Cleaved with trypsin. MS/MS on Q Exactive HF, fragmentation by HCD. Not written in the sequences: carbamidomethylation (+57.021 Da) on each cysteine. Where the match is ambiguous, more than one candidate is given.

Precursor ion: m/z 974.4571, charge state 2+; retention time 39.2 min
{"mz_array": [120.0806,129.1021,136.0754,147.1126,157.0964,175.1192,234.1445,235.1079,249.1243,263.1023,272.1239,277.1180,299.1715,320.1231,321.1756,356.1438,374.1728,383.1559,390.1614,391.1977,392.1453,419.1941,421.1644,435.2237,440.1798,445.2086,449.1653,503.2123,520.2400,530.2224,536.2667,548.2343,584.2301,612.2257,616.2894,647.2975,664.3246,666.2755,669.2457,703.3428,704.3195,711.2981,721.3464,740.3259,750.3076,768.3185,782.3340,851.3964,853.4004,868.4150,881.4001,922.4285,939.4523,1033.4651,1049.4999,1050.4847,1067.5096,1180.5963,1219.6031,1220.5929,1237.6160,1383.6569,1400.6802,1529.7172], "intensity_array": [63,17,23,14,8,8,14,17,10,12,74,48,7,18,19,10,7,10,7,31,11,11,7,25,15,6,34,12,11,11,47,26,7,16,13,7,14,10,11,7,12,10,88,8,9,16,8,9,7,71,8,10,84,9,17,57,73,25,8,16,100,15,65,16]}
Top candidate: VGDFEYGIQAFGQTNSSK (firm, 99%)
Monoisotopic mass: 1946.9010 Da; Explained intensity: 90%; Order taken from the database: V1-G2
Peak labels:
1237.62: y12
721.35: y7
939.45: y9
272.12: b3
1067.51: y10
868.42: y8
1400.68: y13
120.08: Imm-F
1050.48: y10-NH3
277.12: int(FE)
536.27: y5
449.17: int(GDFE)
391.20: a4
548.23: b5
1180.60: y11
435.22: y4
136.08: Imm-Y
321.18: y3
320.12: int(GDF)
129.10: a2
235.11: int(DF-CO)
1049.50: y10-H2O
1220.59: y12-NH3
1529.72: y14
768.32: b7
440.18: int(FEY)
1383.66: y13-NH3
664.32: y6
234.14: y2
147.11: y1
263.10: int(DF)
704.32: y7-NH3
520.24: a5
530.22: b5-H2O
392.15: int(DFE)
419.19: b4
922.43: y9-NH3
711.30: b6
249.12: int(FE-CO)
851.40: y8-NH3
750.31: b7-H2O
881.40: b8
157.10: b2
1219.60: y12-H2O
740.33: a7
390.16: int(TNSS)
647.30: y6-NH3
703.34: y7-H2O
299.17: int(GIQ)